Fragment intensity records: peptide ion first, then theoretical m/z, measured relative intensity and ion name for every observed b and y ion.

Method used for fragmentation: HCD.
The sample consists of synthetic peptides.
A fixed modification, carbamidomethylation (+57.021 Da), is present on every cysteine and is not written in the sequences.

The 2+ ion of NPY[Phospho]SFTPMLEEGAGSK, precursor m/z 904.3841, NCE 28
<peaks>
147.113;4 [y(1)]
212.103;16 [b(2)]
234.145;2 [y(2)]
291.166;4 [y(3)]
419.225;11 [y(5)]
455.133;3 [b(3)]
542.165;8 [b(4)]
548.267;9 [y(6)]
677.310;12 [y(7)]
689.233;4 [b(5)]
847.363;44 [y(15) 2+]
1018.487;100 [y(10)]
1119.535;29 [y(11)]
1266.604;13 [y(12)]
1353.635;20 [y(13)]
</peaks>

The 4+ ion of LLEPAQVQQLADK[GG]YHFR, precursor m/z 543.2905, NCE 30
<peaks>
175.119;18 [y(1)]
227.175;90 [b(2)]
230.127;4 [y(3) 2+]
322.187;36 [y(2)]
356.218;24 [b(3)]
388.537;4 [y(8) 3+]
432.727;23 [y(5) 2+]
453.271;8 [b(4)]
459.246;35 [y(3)]
490.241;38 [y(6) 2+]
524.308;28 [b(5)]
525.759;100 [y(7) 2+]
573.297;5 [y(13) 3+]
582.301;82 [y(8) 2+]
605.648;92 [y(14) 3+]
622.310;33 [y(4)]
646.331;53 [y(9) 2+]
652.366;74 [b(6)]
710.360;45 [y(10) 2+]
751.435;22 [b(7)]
759.894;68 [y(11) 2+]
823.924;18 [y(12) 2+]
859.442;28 [y(13) 2+]
864.448;24 [y(5)]
879.493;6 [b(8)]
907.968;14 [y(14) 2+]
979.474;31 [y(6)]
1050.512;43 [y(7)]
1163.596;13 [y(8)]
1291.654;5 [y(9)]
</peaks>

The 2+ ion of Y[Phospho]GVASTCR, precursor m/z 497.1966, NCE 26
<peaks>
175.119;3 [y(1)]
301.058;17 [b(2)]
335.150;5 [y(2)]
347.171;3 [y(6) 2+]
400.127;36 [b(3)]
436.197;14 [y(3)]
471.164;7 [b(4)]
523.229;61 [y(4)]
594.266;100 [y(5)]
693.335;8 [y(6)]
750.356;8 [y(7)]
</peaks>

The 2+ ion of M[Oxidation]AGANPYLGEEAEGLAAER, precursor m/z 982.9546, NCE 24
<peaks>
175.119;6 [y(1)]
219.080;16 [b(2)]
276.101;10 [b(3)]
304.162;5 [y(2)]
347.138;19 [b(4)]
375.199;11 [y(3)]
446.236;13 [y(4)]
461.181;54 [b(5)]
558.234;5 [b(6)]
616.341;17 [y(6)]
721.297;9 [b(7)]
745.384;7 [y(7)]
752.868;29 [y(14) 2+]
809.889;12 [y(15) 2+]
816.421;12 [y(8)]
834.381;27 [b(8)]
873.918;3 [y(17) 2+]
909.437;4 [y(18) 2+]
945.464;18 [y(9)]
1020.445;4 [b(10)]
1074.506;11 [y(10)]
1131.528;85 [y(11)]
1149.488;3 [b(11)]
1220.525;4 [b(12)]
1244.612;28 [y(12)]
1349.568;4 [b(13)]
1407.675;6 [y(13)]
1504.728;100 [y(14)]
1519.673;2 [b(15)]
1590.710;4 [b(16)]
1618.771;22 [y(15)]
1746.829;4 [y(17)]
</peaks>

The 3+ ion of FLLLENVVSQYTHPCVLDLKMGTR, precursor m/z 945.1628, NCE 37
<peaks>
175.119;13 [y(1)]
261.160;68 [b(2)]
333.188;5 [y(3)]
374.244;21 [b(3)]
464.229;7 [y(4)]
592.324;7 [y(5)]
645.339;8 [y(11) 2+]
705.408;46 [y(6)]
713.868;4 [y(12) 2+]
820.435;7 [y(7)]
821.435;5 [b(14) 2+]
845.924;5 [y(14) 2+]
901.451;5 [b(15) 2+]
933.519;11 [y(8)]
953.469;14 [y(16) 2+]
1003.003;8 [y(17) 2+]
1032.587;7 [y(9)]
1052.537;4 [y(18) 2+]
1109.559;6 [y(19) 2+]
1192.618;6 [y(10)]
1230.622;4 [y(21) 2+]
1289.670;100 [y(11)]
1426.729;14 [y(12)]
1527.777;14 [y(13)]
1690.840;6 [y(14)]
</peaks>